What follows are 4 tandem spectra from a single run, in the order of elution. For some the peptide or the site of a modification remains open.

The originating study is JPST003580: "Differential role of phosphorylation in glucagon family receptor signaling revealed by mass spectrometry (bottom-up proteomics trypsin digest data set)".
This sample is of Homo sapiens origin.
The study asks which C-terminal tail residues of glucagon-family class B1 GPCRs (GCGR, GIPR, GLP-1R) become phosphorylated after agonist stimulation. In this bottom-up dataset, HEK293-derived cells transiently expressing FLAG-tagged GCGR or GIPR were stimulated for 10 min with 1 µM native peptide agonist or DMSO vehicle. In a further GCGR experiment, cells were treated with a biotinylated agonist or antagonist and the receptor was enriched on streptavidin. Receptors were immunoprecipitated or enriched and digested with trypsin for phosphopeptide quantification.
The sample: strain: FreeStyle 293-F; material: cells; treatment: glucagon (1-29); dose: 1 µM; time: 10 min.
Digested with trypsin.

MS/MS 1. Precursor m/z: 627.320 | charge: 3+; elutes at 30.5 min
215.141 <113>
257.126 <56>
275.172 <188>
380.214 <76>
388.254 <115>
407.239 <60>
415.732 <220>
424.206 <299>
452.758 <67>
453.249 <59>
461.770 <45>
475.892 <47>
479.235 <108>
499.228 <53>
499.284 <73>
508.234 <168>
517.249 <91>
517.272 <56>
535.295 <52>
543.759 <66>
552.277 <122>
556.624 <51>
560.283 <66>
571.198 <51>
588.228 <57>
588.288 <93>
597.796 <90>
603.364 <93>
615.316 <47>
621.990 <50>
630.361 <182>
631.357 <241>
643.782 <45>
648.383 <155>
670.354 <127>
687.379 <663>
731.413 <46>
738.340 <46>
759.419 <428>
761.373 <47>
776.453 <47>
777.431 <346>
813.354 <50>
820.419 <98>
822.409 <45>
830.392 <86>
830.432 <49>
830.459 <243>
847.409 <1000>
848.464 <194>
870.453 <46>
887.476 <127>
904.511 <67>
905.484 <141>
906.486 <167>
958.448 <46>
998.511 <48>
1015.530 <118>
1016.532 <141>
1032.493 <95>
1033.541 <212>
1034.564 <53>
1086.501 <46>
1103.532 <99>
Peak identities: 275.172 y3 +GAK, 388.254 y4 +I, 630.361 y6 +NQ, 687.379 y7 +G, 847.409 y8 +C[+57.0215], 424.206 y8 2+, 1032.493 y10 +GQ, 1103.532 y11 +A, 552.277 y11 2+, 777.431 b6, 848.464 b7 +A, 905.484 b8 +G, 453.249 b8 2+, 1033.541 b9 +Q, 517.272 b9 2+, 499.284 y5-NH3, 670.354 y7-NH3, 830.392 y8-NH3, 958.448 y9-NH3, 508.234 y10-NH3 2+, 1086.501 y11-NH3, 543.759 y11-NH3 2+, 761.373 y14-NH3 2+, 631.357 b5-H2O, 759.419 b6-H2O, 380.214 b6-H2O 2+, 830.459 b7-H2O, 415.732 b7-H2O 2+, 887.476 b8-H2O, 1015.530 b9-H2O, 1016.532 b9-NH3, 588.288 b10-H2O 2+, 738.340 b13-NH3 2+, 215.141 a2, 257.126 QAG internal, 407.239 IVH[+57.0215] internal
Match: EIVH[+57.0215]IQAGQC[+57.0215]GNQIGAK
ID confidence: 0.30
Not ruled out: EIVH[+57.0215]LQAGQC[+57.0215]GNQIGAK - 0.30; [+57.0215]-EIVHIQAGQC[+57.0215]GNQIGAK - 0.10; E[+57.0215]IVHIQAGQC[+57.0215]GNQIGAK - 0.05

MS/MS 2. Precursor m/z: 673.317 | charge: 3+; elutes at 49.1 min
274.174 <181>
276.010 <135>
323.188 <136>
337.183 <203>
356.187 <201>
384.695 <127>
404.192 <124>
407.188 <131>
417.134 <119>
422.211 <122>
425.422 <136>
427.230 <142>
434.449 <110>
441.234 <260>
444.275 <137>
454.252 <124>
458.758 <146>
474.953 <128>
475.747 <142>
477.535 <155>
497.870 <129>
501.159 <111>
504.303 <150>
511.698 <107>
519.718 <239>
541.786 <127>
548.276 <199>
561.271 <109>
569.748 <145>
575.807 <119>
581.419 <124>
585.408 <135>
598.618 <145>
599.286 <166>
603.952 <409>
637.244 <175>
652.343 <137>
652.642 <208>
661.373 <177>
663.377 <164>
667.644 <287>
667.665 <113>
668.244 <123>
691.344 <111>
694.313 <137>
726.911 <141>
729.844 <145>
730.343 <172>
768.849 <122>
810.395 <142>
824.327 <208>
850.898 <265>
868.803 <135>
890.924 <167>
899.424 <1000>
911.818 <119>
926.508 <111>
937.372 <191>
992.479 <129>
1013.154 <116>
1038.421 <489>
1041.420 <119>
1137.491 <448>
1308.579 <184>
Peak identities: 637.244 y5, 937.372 y7 +NW, 1038.421 y8 +T, 519.718 y8 2+, 729.844 y12 2+, 850.898 y14 2+ +IE, 899.424 y15 2+ +P, 691.344 b11 2+, 890.924 y15-NH3 2+, 667.644 precursor-NH3 3+, 730.343 y12 2+ isotope
Match: [+57.0215]-YPIEHGIITNWDDMEK
ID confidence: 0.40
Not ruled out: -

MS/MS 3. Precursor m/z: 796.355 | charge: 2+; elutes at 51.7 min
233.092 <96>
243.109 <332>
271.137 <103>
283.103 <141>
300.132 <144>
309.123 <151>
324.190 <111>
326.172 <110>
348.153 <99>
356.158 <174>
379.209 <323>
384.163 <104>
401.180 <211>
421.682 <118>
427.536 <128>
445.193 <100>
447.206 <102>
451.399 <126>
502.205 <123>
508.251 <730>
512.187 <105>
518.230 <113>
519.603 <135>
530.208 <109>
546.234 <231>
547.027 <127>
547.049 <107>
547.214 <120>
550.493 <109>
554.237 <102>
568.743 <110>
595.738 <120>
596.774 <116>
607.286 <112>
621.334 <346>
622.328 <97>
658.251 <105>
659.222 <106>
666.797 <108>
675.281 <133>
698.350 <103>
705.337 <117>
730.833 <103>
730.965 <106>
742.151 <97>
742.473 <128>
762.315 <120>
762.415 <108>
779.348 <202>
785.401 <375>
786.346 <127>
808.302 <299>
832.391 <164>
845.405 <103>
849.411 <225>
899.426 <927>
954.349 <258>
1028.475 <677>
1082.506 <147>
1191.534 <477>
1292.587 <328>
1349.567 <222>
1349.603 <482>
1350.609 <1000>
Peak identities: 379.209 y3 +GFR, 508.251 y4 +E, 621.334 y5 +L, 899.426 y7 +DY, 1028.475 y8 +E, 1191.534 y9 +Y, 1292.587 y10 +T, 1349.603 y11 +G, 243.109 b2 +[+57.0215]-GQ, 300.132 b3 +G, 401.180 b4 +T, 808.302 b7 +YED, 666.797 y11-NH3 2+, 730.833 y12-NH3 2+, 283.103 b3-NH3, 546.234 b5-H2O, 547.214 b5-NH3, 675.281 b6-H2O, 954.349 b8-NH3
Match: [+57.0215]-GQGTYEDYLEGFR
ID confidence: 0.70
Not ruled out: -

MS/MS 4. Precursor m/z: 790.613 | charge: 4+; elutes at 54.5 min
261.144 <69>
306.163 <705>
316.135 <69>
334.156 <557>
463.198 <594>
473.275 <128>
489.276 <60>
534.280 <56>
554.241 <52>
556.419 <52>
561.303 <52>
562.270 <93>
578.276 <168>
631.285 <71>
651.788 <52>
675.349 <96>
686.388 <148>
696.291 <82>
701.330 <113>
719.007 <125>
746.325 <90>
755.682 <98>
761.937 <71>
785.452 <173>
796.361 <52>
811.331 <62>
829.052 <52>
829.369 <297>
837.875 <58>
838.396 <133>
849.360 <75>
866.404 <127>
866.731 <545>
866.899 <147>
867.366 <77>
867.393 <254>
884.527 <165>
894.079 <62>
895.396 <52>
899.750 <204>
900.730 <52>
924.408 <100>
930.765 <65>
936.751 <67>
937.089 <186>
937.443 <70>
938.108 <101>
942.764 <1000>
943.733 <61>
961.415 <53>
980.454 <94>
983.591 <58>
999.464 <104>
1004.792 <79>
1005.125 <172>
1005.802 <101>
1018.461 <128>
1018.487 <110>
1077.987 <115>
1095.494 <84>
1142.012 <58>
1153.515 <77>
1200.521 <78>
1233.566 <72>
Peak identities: 1018.487 y9, 578.276 y10 2+ +H, 837.875 y15 2+, 895.396 y16 2+ +D, 980.454 y18 2+ +GI, 1142.012 y20 2+ +EH[+57.0215], 866.731 y23 3+ +ISD, 899.750 y24 3+ +V, 942.764 y25 3+ +E, 1004.792 y26 3+ +W, 334.156 b2 +FW, 463.198 b3 +E, 562.270 b4 +V, 675.349 b5 +I, 1200.521 b9, 701.330 y12-H2O 2+, 829.369 y15-NH3 2+, 306.163 a2, 1005.125 y26 3+ isotope
Match: FWEVISDEH[+57.0215]GIDPTGTYHGDSDLQLDR
ID confidence: 0.25
Not ruled out: FWEVISDE[+57.0215]HGIDPTGTYHGDSDLQLDR - 0.05